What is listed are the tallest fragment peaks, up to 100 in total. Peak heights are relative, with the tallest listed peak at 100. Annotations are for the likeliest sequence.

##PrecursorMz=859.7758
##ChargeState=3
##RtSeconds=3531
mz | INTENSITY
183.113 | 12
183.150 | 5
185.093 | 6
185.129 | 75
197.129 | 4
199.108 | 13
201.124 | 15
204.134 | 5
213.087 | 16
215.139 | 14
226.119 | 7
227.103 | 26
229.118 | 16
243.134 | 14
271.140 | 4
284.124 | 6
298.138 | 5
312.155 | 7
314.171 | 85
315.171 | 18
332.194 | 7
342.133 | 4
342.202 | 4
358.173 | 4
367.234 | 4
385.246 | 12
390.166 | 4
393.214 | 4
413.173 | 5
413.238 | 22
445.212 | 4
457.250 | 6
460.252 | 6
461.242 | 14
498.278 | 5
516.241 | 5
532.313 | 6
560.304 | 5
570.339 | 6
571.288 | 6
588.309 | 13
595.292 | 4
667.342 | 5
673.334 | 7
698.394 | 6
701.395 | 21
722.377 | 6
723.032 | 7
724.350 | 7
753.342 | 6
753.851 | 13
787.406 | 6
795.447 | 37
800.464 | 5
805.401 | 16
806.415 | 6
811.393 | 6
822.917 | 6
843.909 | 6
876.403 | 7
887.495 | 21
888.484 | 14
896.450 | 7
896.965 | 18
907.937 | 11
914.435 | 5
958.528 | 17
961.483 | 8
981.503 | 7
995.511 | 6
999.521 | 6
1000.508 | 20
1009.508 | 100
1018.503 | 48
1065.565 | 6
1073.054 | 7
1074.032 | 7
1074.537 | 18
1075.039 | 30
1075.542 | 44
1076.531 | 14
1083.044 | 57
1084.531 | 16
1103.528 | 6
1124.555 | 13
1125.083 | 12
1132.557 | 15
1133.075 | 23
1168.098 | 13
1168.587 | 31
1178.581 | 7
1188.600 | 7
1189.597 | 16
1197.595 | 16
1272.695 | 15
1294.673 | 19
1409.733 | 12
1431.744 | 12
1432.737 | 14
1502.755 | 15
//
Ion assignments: no assignments
Candidates: no reliable match
Observed mass: 2576.306 Da

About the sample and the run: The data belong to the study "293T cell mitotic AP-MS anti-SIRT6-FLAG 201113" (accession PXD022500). Sample species: Homo sapiens. The digesting enzyme was trypsin. Fragmentation by HCD; spectra measured on Q Exactive HF.